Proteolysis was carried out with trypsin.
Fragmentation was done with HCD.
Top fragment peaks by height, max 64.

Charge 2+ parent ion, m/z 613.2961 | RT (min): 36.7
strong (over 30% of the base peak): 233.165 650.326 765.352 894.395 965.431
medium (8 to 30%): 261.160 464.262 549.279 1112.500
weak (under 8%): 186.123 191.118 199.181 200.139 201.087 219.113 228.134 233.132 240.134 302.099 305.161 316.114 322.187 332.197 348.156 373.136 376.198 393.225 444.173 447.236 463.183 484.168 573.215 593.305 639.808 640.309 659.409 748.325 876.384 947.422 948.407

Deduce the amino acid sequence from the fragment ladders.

The precursor at m/z 613.2961 with charge 2+ has a neutral mass of 1224.578 Da.

y series, read from the C-terminus, beginning at water plus a proton (19.018):
y2 322.187: +303.169 = a gap that may be F + R (this step gives no order)
y3 393.225: +71.038 = A
y4 464.262: +71.037 = A
y5 593.305: +129.043 = E
y6 650.326: +57.021 = G
y7 765.352: +115.026 = D
y8 894.395: +129.043 = E
y9 965.431: +71.036 = A
y10 1112.500: +147.069 = F
The last y ion falls 113.08 short of MH+, which corresponds to L/I

Starting from a proton (1.007), the b series reads from the N-terminus:
b2 261.160: +260.153 = a gap that may be F + L/I (this step gives no order)
b3 332.197: +71.037 = A

Putting the steps together: LFAEDGEAA[303.169 Da]. This is not a full sequence. I and L are not distinguished.

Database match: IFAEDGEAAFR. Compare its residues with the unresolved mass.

The gap of 303.169 is FR, calculated 303.170.
Calculated mass 1224.578 Da; observed 1224.578 Da.

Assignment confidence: very strong, 99%
Fragment assignments:
  322.187 y(2)
  393.225 y(3)
  464.262 y(4)
  593.305 y(5)
  650.326 y(6)
  765.352 y(7)
  894.395 y(8)
  965.431 y(9)
  1112.500 y(10)
  261.160 b(2)
  332.197 b(3)
  305.161 y(2)-NH3
  376.198 y(3)-NH3
  447.236 y(4)-NH3
  748.325 y(7)-NH3
  876.384 y(8)-H2O
  947.422 y(9)-H2O
  948.407 y(9)-NH3
  233.165 a(2)
  191.118 int. FA-CO
  201.087 int. AE
  219.113 int. FA
  302.099 int. EDG
  316.114 int. AED
  348.156 int. FAE
  373.136 int. AEDG
  463.183 int. FAED